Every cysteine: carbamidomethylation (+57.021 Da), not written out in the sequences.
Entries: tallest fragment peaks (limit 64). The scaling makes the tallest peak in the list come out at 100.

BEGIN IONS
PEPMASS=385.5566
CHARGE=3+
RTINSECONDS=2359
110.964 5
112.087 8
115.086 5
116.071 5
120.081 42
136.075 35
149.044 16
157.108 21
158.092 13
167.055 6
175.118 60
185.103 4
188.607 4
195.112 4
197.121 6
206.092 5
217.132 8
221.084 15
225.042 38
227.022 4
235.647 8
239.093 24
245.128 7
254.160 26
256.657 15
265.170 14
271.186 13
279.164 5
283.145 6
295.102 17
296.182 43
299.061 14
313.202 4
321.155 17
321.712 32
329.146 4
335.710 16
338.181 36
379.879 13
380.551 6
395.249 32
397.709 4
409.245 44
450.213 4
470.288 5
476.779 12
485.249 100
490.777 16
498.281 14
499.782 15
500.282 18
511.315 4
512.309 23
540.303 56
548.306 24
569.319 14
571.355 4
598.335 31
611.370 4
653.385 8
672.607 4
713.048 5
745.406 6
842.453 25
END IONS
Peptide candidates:
* RRPFIFYR | very strong
Modified residues: none
Elemental formula: C56H83N17O10
Precursor mass error: -2.5 ppm
Protein: Interleukin-37 (IL37, Q9NZH6)
Protein's organism: Homo sapiens
Observed mass: 1153.648 Da
Annotated peaks: 112.087 imm. R-NH3, 120.081 imm. F, 136.075 imm. Y, 157.108 b2++, 158.092 y1-NH3+, 175.118 y1+, 197.121 b3-NH3++, 217.132 int PF-CO, 245.128 int PF, 254.160 int RP, 279.164 b4++, 296.182 b2-NH3+, 321.155 y2-NH3+, 335.710 b5++, 338.181 y2+, 379.879 precursor-NH3+++, 409.245 b6++, 485.249 y3+, 490.777 b7++, 499.782 y7++, 500.282 y7++ iso1, 540.303 b4-NH3+, 598.335 y4+, 653.385 b5-NH3+, 745.406 y5+, 842.453 y6+

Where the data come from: The sample comes from Homo sapiens. The fragments were produced by HCD.